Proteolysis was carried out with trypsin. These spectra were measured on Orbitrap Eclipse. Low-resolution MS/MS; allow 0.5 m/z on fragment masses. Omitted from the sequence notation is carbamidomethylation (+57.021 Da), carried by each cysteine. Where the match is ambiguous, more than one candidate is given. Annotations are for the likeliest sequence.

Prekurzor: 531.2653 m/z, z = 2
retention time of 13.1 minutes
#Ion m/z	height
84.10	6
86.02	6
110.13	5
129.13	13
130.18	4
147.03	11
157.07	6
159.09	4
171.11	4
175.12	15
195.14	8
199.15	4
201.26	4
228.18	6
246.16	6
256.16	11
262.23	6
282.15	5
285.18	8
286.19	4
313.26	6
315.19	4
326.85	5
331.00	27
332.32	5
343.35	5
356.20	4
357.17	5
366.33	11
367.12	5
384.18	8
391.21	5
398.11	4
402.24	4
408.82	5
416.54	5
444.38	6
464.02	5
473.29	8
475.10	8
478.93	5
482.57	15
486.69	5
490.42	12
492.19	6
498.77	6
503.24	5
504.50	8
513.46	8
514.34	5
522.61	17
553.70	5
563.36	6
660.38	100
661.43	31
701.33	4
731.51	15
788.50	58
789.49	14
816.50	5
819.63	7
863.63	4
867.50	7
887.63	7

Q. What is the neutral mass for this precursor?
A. Using (m/z − 1.00728) × 2, the mass is 1060.516 Da.

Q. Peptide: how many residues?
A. 11 residues long.

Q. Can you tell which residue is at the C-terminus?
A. Arginine, R.

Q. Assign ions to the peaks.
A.
| m/z | ion |
|---|---|
| 262.23 | y2 |
| 391.21 | y3 |
| 492.19 | y4 |
| 563.36 | y5 |
| 660.38 | y6 |
| 731.51 | y7 |
| 366.33 | y7^2 |
| 788.50 | y8 |
| 402.24 | b5 |
| 256.16 | b3-H2O |
| 313.26 | b4-H2O |
| 384.18 | b5-H2O |
| 147.03 | a2 |
| 246.16 | a3 |
| 175.12 | b2 or y1 |
| 331.00 | y6^2 or b4 |
| 522.61 | prec-H2O^2 |
| 661.43 | y6 iso1 |
| 789.49 | y8 iso1 |

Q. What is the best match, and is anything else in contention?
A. SSVGAPATESR (very strong)

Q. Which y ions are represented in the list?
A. y2, y3, y4, y5, y6, y7 and y8.